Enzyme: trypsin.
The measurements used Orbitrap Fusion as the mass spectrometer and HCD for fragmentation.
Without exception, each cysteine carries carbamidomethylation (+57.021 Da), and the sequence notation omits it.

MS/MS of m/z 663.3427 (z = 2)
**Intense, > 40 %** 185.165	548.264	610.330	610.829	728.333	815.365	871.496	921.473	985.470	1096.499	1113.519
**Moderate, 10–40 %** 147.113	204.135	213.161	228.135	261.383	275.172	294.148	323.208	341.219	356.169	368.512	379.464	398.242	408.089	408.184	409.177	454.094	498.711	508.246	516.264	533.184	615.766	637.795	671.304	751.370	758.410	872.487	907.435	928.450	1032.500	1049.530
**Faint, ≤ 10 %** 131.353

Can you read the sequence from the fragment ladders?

The precursor sits at m/z 663.3427 with charge 2+, so the neutral mass is 1324.671 Da.

y-ion series, C-terminus onward, starting at 19.018 (water plus a proton):
y1 147.113: +128.095 = K
y2 294.148: +147.035 = M(+15.99)
y3 409.177: +115.029 = D
y4 508.246: +99.069 = V
y5 671.304: +163.058 = Y
y6 728.333: +57.029 = G
y7 815.365: +87.032 = S
y8 928.450: +113.085 = L/I
y9 985.470: +57.020 = G
y10 1113.519: +128.049 = Q
From the last y ion to the intact peptide (MH+): 212.16 = possibly L/I + V (order not shown)

Beginning at a proton (1.007), read the b ions from the N-terminus:
b2 213.161: +212.154 = possibly L/I + V (order not shown)
b3 341.219: +128.058 = Q
b4 398.242: +57.023 = G

What the steps support is <gap 212.154>QGLSGYVDM(ox)K; they leave the rest open. Any L could be I.

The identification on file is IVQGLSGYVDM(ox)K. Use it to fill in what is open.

212.154 = IV (calculated 212.152)
Peptide mass: 1324.670 Da (calculated).

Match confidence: firm
Fragment ions:
| m/z | ion |
|---|---|
| 815.365 | y7+ |
| 185.165 | a2+ |
| 985.470 | y9+ |
| 1096.499 | y10-NH3+ |
| 548.264 | y10-H2O++ |
| 1113.519 | y10+ |
| 921.473 | y9-CH4SO+ |
| 728.333 | y6+ |
| 294.148 | y2+ |
| 751.370 | y7-CH4SO+ |
| 508.246 | y4+ |
| 928.450 | y8+ |
| 1049.530 | y10-CH4SO+ |
| 398.242 | b4+ |
| 213.161 | b2+ |
| 147.113 | y1+ |
| 671.304 | y5+ |
| 228.135 | VQ internal |
| 409.177 | y3+ |
| 408.184 | y7++ |
| 341.219 | b3+ |
| 323.208 | b3-H2O+ |